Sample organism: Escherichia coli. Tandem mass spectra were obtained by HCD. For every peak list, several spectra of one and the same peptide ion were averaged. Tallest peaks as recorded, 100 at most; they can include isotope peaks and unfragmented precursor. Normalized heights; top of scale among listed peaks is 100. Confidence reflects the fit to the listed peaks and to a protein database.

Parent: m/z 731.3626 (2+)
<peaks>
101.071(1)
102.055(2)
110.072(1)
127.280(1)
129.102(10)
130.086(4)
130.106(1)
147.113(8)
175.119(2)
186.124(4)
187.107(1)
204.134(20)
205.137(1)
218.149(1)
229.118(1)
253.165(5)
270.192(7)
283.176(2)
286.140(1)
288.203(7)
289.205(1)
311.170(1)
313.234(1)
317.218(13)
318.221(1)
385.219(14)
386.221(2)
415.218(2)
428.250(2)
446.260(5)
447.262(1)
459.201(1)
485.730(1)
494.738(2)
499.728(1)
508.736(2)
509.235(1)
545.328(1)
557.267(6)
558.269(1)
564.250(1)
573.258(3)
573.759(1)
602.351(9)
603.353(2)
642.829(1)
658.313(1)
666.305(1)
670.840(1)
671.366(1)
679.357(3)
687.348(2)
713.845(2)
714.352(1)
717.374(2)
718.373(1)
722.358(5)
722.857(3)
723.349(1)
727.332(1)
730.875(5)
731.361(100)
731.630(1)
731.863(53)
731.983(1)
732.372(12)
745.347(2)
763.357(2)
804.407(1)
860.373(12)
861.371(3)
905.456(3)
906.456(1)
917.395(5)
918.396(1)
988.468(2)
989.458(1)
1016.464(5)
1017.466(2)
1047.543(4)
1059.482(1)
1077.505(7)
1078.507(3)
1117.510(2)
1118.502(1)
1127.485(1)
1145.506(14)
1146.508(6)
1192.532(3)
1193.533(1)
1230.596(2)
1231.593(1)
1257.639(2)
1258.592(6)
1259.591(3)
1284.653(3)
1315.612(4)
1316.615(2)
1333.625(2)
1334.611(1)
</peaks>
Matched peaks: 102.055 -> immonium E; 129.102 -> y1-H2O; 130.086 -> y1-NH3; 130.106 -> y1-H2O 13C; 147.113 -> y1; 186.124 -> y2-H2O; 187.107 -> y2-NH3; 204.134 -> y2; 205.137 -> y2 13C; 229.118 -> int(VE); 253.165 -> b2-NH3; 270.192 -> b2; 286.140 -> int(GVE); 317.218 -> y3; 318.221 -> y3 13C; 385.219 -> b3; 386.221 -> b3 13C; 428.250 -> y4-H2O; 446.260 -> y4; 447.262 -> y4 13C; 459.201 -> b9^2; 499.728 -> b10-H2O^2; 508.736 -> b10^2; 509.235 -> b10^2 13C; 545.328 -> y5; 557.267 -> b5; 558.269 -> b5 13C; 564.250 -> b11-H2O^2; 573.258 -> b11^2; 573.759 -> b11^2 13C; 602.351 -> y6; 603.353 -> y6 13C; 658.313 -> b6; 666.305 -> y13-NH3^2; 717.374 -> y7; 718.373 -> y7 13C; 722.358 -> precursor-H2O^2; 722.857 -> precursor-H2O^2 13C; 723.349 -> precursor-H2O^2 13C2; 727.332 -> b7-H2O; 731.361 -> precursor^2; 731.863 -> precursor^2 13C; 732.372 -> precursor^2 13C2; 745.347 -> b7; 804.407 -> y8; 860.373 -> b8; 861.371 -> b8 13C; 905.456 -> y9; 906.456 -> y9 13C; 917.395 -> b9; 918.396 -> b9 13C; 988.468 -> a10; 989.458 -> a10 13C; 1016.464 -> b10; 1017.466 -> b10 13C; 1077.505 -> y11; 1078.507 -> y11 13C; 1117.510 -> a11; 1118.502 -> a11 13C; 1127.485 -> b11-H2O; 1145.506 -> b11; 1146.508 -> b11 13C; 1192.532 -> y12; 1193.533 -> y12 13C; 1230.596 -> a12; 1231.593 -> a12 13C; 1258.592 -> b12; 1259.591 -> b12 13C; 1315.612 -> b13; 1316.615 -> b13 13C
Sequence: LRN[Deamidated]GDTSN[Deamidated]GVELGK [secure, 99%]
PTMs: deamidation on N3 and deamidation on N8 | Elemental formula: C59H100N18O25 | Theoretical neutral mass: 1460.7107 Da | Intensity explained: 89% | Taxon: Escherichia coli